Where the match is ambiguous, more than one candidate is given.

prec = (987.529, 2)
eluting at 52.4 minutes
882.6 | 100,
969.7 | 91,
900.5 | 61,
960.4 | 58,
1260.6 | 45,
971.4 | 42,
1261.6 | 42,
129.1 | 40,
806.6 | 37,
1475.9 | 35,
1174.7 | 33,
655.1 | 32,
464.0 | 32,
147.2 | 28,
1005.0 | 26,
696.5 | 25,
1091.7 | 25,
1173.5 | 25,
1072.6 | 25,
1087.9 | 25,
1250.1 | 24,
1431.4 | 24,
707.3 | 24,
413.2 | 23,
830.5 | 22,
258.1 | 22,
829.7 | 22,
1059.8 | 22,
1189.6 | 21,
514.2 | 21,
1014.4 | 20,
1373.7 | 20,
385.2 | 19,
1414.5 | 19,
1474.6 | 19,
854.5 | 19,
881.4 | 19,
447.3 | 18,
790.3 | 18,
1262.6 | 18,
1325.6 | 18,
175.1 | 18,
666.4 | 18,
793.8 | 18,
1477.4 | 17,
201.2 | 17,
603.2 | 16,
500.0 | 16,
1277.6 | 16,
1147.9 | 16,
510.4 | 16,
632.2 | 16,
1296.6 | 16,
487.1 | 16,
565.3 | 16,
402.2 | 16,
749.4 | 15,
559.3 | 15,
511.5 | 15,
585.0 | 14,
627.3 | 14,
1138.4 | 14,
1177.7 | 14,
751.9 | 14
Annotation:
175.1	y1
385.2	a4
413.2	b4
696.5	b7-H2O
900.5	y8
971.4	y9
1072.6	y10
1173.5	y11
1260.6	y12
1261.6	y12 isotope
1373.7	y13
1474.6	y14
Plausible peptides:
1. VVTLSTLSTTAPTNEQGVR (secure)
Modified residues: none
Molecular formula: C83H144N24O31
Calculated mass: 1973.0429 Da
Cleavages seen: 9 of 18
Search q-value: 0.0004
Organism: Xenopus laevis
Order not fixed by the main ion series: V1-L4, P12-V18

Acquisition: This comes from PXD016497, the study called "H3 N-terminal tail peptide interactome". Material from Xenopus laevis was analysed. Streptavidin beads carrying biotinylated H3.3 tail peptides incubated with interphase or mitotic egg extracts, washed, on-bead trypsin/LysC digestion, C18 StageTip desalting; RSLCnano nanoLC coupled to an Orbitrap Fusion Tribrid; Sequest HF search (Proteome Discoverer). Experimental condition: material: egg extract; extract: biotinylated H3.3 N-terminal tail peptide pull-down, streptavidin beads. Proteins were subjected to digestion with trypsin. Ions fragmented via HCD. Low-resolution MS/MS; allow 0.5 m/z on fragment masses.